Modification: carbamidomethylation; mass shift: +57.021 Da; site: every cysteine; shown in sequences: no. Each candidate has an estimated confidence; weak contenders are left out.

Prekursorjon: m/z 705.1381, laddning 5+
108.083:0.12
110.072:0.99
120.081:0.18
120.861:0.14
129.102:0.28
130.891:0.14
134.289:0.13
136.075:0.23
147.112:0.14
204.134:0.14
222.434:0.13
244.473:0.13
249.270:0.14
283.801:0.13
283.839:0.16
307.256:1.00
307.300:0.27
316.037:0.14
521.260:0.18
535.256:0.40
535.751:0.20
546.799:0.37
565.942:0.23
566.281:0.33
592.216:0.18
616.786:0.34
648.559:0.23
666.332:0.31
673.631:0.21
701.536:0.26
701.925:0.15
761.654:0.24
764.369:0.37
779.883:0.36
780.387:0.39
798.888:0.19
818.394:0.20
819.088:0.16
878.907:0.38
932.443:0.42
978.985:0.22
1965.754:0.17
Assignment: YRLDGTPEHYVINHACATSEDVFRPFNQGK
P(correct): 0.90
Molecular formula: C155H229N45O48S | Calculated monoisotopic mass: 3520.6582 Da | Precursor mass error: -1.2 ppm | Backbone bonds with an ion: 8 of 29 | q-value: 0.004 | Precursor neutral mass: 3520.654 Da
Fragment matches: 110.072 (H immonium) | 932.443 (b8) | 535.256 (b9++) | 780.387 (b13++ isotope) | 546.799 (y9++) | 779.883 (b13++) | 616.786 (b10++) | 566.281 (b14+++ isotope) | 129.102 (y1-H2O) | 701.536 (parent-H2O^5) | 136.075 (Y immonium) | 565.942 (b14+++) | 818.394 (y21+++) | 120.081 (F immonium) | 204.134 (y2) | 147.112 (y1)

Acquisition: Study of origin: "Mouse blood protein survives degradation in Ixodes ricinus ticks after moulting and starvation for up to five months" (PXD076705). The specimen is from Ixodes ricinus. The study asks whether mouse blood proteins taken up by Ixodes ricinus larvae persist through moulting into nymphs and during later starvation, which is relevant to alpha-Gal sensitisation by ticks. Larvae were fed on mice and moulted into nymphs, and pooled nymphs were analysed at 0, 10 and 20 weeks of starvation. Unfed larvae served as the negative control. Sample details: material: whole tick protein extract (pooled ticks). Protease: trypsin. Measured on Q Exactive HF (HCD).